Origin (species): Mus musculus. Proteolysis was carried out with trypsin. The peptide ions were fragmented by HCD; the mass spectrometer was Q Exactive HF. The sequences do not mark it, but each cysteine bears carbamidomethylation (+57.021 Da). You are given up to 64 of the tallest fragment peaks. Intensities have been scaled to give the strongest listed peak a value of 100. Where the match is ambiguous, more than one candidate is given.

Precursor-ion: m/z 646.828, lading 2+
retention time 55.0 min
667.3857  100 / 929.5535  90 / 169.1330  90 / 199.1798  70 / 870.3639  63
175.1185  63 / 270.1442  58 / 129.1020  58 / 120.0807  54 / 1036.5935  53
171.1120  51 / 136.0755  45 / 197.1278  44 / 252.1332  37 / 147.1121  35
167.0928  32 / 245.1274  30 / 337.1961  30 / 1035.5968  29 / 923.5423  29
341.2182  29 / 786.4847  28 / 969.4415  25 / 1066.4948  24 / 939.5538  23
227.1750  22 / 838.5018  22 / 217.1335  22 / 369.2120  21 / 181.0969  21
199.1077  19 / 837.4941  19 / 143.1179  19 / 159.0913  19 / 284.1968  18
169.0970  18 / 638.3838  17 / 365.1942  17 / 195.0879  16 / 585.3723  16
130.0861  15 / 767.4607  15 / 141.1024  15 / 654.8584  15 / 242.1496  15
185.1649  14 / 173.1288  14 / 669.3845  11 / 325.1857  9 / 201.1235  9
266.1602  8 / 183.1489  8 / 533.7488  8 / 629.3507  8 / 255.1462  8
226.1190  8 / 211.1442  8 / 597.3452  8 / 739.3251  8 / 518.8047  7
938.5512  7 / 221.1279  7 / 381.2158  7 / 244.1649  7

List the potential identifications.
LLPVMDQDYAK (0.99)

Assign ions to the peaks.
m/z 199.1798: a(2)
m/z 870.3639: y(7)
m/z 129.1020: y(1)-H2O
m/z 136.0755: imm. Y
m/z 147.1121: y(1)
m/z 969.4415: y(8)
m/z 1066.4948: y(9)
m/z 227.1750: b(2)
m/z 130.0861: y(1)-NH3
m/z 201.1235: y(2)-NH3
m/z 533.7488: y(9)++
m/z 739.3251: y(6)
m/z 381.2158: y(3)

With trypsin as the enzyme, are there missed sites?
Zero missed sites.

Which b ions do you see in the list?
b2.

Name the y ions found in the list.
y1, y3, y6, y7, y8 and y9.

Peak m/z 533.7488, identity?
It is y(9)++ at m/z 533.7488: the last 9 residues (PVMDQDYAK), charge 2+.